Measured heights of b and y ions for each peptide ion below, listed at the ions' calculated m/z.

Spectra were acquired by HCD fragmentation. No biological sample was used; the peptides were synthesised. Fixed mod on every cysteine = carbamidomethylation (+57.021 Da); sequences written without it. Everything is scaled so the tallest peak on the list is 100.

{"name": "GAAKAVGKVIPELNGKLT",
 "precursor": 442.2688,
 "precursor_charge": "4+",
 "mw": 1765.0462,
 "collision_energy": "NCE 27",
 "masses": [120.066, 129.066, 200.103, 233.150, 266.658, 323.200, 328.198, 331.547, 342.214, 361.245, 391.748, 399.235, 418.266, 436.248, 448.290, 496.816, 498.303, 532.309, 555.325, 561.338, 617.880, 645.393, 683.420, 684.417, 782.488, 895.572],
 "heights": [6, 5, 4, 3, 1, 2, 2, 6, 1, 4, 6, 8, 21, 1, 96, 20, 17, 15, 3, 100, 3, 3, 4, 1, 4, 9],
 "annotation": ["y1", "b2", "b3", "y2", "y5^2", "y6^2", "b4", "b11^3", "b8^2", "y3", "b9^2", "b5", "y4", "y8^2", "b10^2", "b11^2", "b6", "y5", "b7", "b12^2", "b13^2", "y6", "b8", "y13^2", "b9", "b10"]}

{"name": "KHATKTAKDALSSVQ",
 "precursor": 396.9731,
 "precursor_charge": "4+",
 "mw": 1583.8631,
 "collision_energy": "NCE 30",
 "masses": [147.076, 246.145, 266.161, 337.198, 438.246, 526.796, 574.320, 583.338, 626.854, 670.370, 738.426],
 "heights": [100, 3, 15, 8, 10, 11, 5, 17, 12, 23, 4],
 "annotation": ["y1", "y2", "b2", "b3", "b4", "b10^2", "y11^2", "b11^2", "b12^2", "b13^2", "b7"]}

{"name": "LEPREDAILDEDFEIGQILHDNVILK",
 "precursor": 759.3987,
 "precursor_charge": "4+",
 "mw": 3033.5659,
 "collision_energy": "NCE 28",
 "masses": [147.113, 243.134, 260.197, 373.281, 406.201, 462.743, 476.285, 519.285, 546.979, 576.798, 586.392, 625.367, 641.320, 681.909, 698.833, 701.419, 704.372, 740.357, 746.430, 772.367, 811.394, 819.964, 838.478, 877.478, 924.479, 925.799, 931.487, 941.999, 951.562, 963.494, 999.513, 1037.563, 1056.055, 1064.646, 1152.589, 1249.726, 1396.659],
 "heights": [12, 48, 16, 7, 11, 20, 4, 6, 4, 17, 4, 49, 4, 43, 7, 3, 8, 13, 48, 7, 72, 51, 16, 51, 100, 17, 57, 36, 12, 8, 80, 16, 34, 7, 10, 11, 5],
 "annotation": ["y1", "b2", "y2", "y3", "b7^2", "b8^2", "y8^2", "b9^2", "y14^3", "b10^2", "y5", "y11^2", "b11^2", "y12^2", "b12^2", "y6", "y18^3", "b6", "y13^2", "b13^2", "b7", "y14^2", "y7", "y15^2", "b8", "b24^3", "y24^3", "y16^2", "y8", "b25^3", "y17^2", "b9", "y18^2", "y9", "b10", "y11", "b12"]}

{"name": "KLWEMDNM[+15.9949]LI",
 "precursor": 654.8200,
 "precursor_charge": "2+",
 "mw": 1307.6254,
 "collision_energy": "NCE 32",
 "masses": [132.102, 242.186, 245.186, 428.266, 532.731, 557.308, 688.349, 803.376, 917.419, 1064.454, 1177.538],
 "heights": [32, 31, 39, 31, 51, 12, 13, 29, 100, 73, 12],
 "annotation": ["y1", "b2", "y2", "b3", "b8^2", "b4", "b5", "b6", "b7", "b8", "b9"]}

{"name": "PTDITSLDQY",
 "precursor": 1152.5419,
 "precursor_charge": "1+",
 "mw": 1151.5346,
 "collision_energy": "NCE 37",
 "masses": [182.081, 199.108, 310.140, 314.135, 425.167, 427.219, 528.266, 615.298, 625.283, 728.383, 843.409],
 "heights": [1, 12, 2, 100, 1, 13, 3, 3, 1, 1, 1],
 "annotation": ["y1", "b2", "y2", "b3", "y3", "b4", "b5", "b6", "y5", "b7", "b8"]}

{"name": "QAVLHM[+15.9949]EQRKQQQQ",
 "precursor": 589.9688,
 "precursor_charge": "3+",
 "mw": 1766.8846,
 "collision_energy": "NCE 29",
 "masses": [147.076, 200.103, 275.135, 299.171, 403.194, 412.255, 472.257, 536.778, 549.314, 610.296, 619.327, 659.347, 678.826, 683.356, 735.368, 747.386, 784.902, 811.415, 820.420, 825.392, 1072.549, 1219.585],
 "heights": [49, 38, 9, 32, 4, 3, 34, 6, 3, 39, 5, 5, 98, 4, 94, 13, 100, 13, 30, 2, 2, 2],
 "annotation": ["y1", "b2", "y2", "b3", "y3", "b4", "y7^2", "y8^2", "b5", "y9^2", "b10^2", "y5", "y10^2", "b11^2", "y11^2", "b12^2", "y12^2", "b13^2", "y13^2", "b7", "y8", "y9"]}